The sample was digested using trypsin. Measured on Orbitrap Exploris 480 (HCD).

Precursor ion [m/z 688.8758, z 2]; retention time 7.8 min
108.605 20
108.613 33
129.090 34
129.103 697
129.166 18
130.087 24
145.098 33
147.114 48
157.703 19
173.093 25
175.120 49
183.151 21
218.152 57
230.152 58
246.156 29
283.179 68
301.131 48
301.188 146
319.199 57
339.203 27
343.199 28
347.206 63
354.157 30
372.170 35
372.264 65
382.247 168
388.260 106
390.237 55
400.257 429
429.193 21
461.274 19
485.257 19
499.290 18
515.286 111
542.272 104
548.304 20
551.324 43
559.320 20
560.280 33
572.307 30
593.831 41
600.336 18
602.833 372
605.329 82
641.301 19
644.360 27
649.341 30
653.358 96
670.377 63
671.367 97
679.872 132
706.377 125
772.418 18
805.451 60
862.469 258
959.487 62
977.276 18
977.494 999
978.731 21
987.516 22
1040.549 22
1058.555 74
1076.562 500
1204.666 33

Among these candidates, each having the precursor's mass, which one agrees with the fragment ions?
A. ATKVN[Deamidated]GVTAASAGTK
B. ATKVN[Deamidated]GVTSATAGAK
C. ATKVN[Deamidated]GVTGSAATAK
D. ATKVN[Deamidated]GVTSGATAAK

Candidate C, ATKVN[Deamidated]GVTGSAATAK.

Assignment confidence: very high
Ions assigned:
977.494,y11
129.103,y1-H2O
1076.562,y12
400.257,b4
602.833,y13^2
862.469,y10
382.247,b4-H2O
301.188,b3
679.872,precursor-H2O^2
706.377,y8
515.286,b5
653.358,y14^2
605.329,y7
1058.555,b12
283.179,b3-H2O
372.264,a4
959.487,y11-H2O
805.451,y9
230.152,internal TK
319.199,y3
218.152,y2
390.237,y4
147.114,y1
593.831,y13-H2O^2
145.098,a2
1204.666,y13
572.307,b6
343.199,internal KVN[Deamidated]
173.093,b2
130.087,y1-NH3
987.516,b11
1040.549,b12-H2O
548.304,y6
485.257,b11-H2O^2
461.274,y5
772.418,b8